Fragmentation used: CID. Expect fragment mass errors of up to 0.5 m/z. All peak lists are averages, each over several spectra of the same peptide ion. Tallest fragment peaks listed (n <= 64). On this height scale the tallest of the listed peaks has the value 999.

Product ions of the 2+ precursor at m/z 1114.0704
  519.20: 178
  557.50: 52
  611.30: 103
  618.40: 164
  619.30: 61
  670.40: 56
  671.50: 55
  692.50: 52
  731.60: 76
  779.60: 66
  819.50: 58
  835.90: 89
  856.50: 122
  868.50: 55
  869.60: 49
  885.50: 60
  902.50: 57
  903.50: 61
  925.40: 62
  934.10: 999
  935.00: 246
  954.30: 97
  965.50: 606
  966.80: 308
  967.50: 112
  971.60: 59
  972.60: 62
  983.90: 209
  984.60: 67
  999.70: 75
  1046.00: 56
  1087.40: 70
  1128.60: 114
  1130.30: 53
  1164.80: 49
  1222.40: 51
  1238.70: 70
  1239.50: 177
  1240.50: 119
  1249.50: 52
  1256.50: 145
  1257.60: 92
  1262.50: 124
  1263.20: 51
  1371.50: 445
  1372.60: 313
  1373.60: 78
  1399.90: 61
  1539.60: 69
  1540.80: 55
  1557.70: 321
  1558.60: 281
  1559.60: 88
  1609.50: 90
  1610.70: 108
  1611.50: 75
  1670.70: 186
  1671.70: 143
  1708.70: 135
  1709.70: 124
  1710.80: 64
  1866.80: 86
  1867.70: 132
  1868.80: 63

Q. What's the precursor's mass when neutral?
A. Evaluating 2 × (m/z − 1.00728) gives 2226.126 Da.

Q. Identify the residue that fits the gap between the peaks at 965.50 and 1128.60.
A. It works out to 163.10, which fits tyrosine (Y) (residue mass 163.06).

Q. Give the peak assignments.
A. y4 519.20, y5 618.40, y6 731.60, y7 868.50, y8 965.50, y9 1128.60, y10 1256.50, y11 1371.50, y12 1557.70, y12++ 779.60, y13 1670.70, y13++ 835.90, y14++ 885.50, y15 1866.80, y15++ 934.10, y16++ 983.90, b5 557.50, b6 670.40, b7 856.50, b8 971.60, b10 1262.50, b14 1708.70, y10-H2O 1238.70, y10-NH3 1239.50, y12-H2O 1539.60, b8-NH3 954.30, y5 13C 619.30, y10-NH3 13C 1240.50, y10 13C 1257.60, y11 13C 1372.60, y12 13C 1558.60, y13 13C 1671.70, b14 13C 1709.70

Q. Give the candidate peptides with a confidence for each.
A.
* FNVPVLWDQYPHIVGWEK	very strong, 99%

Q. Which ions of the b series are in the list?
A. b5, b6, b7, b8, b10 and b14.

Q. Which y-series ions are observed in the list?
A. y4, y5, y6, y7, y8, y9, y10, y11, y12, y13, y14, y15 and y16.

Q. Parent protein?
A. Esterase YbfF (ybfF, P75736), residues 173 to 190.

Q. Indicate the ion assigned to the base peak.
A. You are looking at y15++ at m/z 934.10, which corresponds to the last 15 residues (PVLWDQYPHIVGWEK), charge 2+.